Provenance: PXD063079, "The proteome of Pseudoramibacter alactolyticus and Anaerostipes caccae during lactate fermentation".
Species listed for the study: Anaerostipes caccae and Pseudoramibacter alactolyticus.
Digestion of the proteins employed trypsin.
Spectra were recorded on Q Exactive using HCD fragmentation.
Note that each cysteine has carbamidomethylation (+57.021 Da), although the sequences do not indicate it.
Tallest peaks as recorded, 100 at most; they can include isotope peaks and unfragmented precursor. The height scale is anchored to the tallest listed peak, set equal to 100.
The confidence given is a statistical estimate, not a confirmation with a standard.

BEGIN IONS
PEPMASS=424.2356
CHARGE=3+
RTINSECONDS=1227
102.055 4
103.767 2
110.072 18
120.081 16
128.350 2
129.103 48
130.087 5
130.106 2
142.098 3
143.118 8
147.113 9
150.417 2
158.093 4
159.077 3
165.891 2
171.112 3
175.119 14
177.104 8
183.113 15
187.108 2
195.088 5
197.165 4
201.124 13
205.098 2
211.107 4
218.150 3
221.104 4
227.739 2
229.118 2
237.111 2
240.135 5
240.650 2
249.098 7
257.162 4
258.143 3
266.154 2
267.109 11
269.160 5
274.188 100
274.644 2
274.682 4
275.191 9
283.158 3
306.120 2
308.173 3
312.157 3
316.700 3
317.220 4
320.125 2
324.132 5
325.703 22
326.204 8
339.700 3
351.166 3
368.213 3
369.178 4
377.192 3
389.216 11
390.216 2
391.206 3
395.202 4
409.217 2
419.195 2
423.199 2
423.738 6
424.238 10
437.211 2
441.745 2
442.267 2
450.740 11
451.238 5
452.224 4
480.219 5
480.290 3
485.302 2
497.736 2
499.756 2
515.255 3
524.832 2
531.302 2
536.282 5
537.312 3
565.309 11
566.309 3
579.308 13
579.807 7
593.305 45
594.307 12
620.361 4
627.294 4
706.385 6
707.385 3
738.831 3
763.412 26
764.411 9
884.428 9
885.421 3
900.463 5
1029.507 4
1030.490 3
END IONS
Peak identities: y2 = 274.188, y5 = 593.305, y7 = 763.412, immonium H = 110.072, immonium F = 120.081, y1 = 175.119, y10^2 = 579.308, y5+i = 594.307, int EH = 267.109, y3 = 389.216, b5 = 565.309, y8^2 = 450.740, precursor^3 = 424.238, y2+i = 275.191, y7+i = 764.411, int GI-28 = 143.118, int GF-28 = 177.104, int EH-18 = 249.098, y10^2+i = 579.807, y6 = 706.385, y8^2+i = 451.238, int HG = 195.088, y8 = 900.463, int KE-18 = 240.135, y4 = 536.282, int EHG = 324.132, y1-17 = 158.093, immonium E = 102.055, int KEH = 395.202, int KEHG = 452.224, y9 = 1029.507, y2-17 = 257.162, a5 = 537.312, int GI = 171.112, b7^2 = 368.213, b5+i = 566.309, b5^2 = 283.158, y6+i = 707.385, b6^2 = 339.700, int KE = 258.143, int KEH-18 = 377.192, y9^2 = 515.255, int HGI = 308.173, int EHG-18 = 306.120, y3+i = 390.216, int GFD = 320.125, int EHGI = 437.211, int GFDV = 419.195, b8^2 = 441.745, b5-17^2 = 274.644, int GF = 205.098
Candidates, best first:
* LKEHGIGFDVR	99%
Monoisotopic mass: 1269.6830 Da; Intensity explained: 65%; Bond coverage: 10 of 10; From protein: PTS system mannose-specific EIIAB component (ANACAC_03618, B0MJ13); Observed mass: 1269.685 Da